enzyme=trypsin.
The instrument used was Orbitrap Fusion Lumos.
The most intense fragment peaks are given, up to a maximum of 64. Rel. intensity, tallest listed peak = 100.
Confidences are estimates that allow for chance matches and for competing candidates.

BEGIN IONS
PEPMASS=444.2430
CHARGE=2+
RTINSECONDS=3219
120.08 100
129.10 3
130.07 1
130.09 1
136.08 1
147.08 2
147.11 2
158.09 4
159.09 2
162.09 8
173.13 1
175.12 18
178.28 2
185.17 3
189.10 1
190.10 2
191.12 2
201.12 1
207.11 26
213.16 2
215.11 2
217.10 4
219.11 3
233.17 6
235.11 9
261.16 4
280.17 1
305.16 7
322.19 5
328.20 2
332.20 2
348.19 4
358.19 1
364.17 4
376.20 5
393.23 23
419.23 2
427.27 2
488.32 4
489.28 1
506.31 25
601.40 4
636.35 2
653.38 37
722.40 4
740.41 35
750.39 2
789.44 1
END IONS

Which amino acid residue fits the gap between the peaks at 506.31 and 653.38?
Taking the difference yields 147.07, in agreement with phenylalanine (F), residue mass 147.07.

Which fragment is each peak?
175.12 (y1 +R), 322.19 (y2 +F), 393.23 (y3 +A), 506.31 (y4 +L), 653.38 (y5 +F), 740.41 (y6 +S), 235.11 (b2 +FS), 158.09 (y1-NH3), 305.16 (y2-NH3), 376.20 (y3-NH3), 489.28 (y4-NH3), 636.35 (y5-NH3), 722.40 (y6-H2O), 217.10 (b2-H2O), 364.17 (b3-H2O), 207.11 (a2), 191.12 (internal-AF-CO), 219.11 (internal-AF), 233.17 (internal-FL-CO), 261.16 (internal-FL), 332.20 (internal-FLA), 348.19 (internal-SFL), 419.23 (internal-SFLA), 120.08 (immonium F)

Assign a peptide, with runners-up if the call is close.
FSFLAFR
Probability correct: 0.99

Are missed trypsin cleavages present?
No missed cleavages.

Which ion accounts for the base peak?
m/z 120.08 represents immonium F, namely the immonium ion of phenylalanine.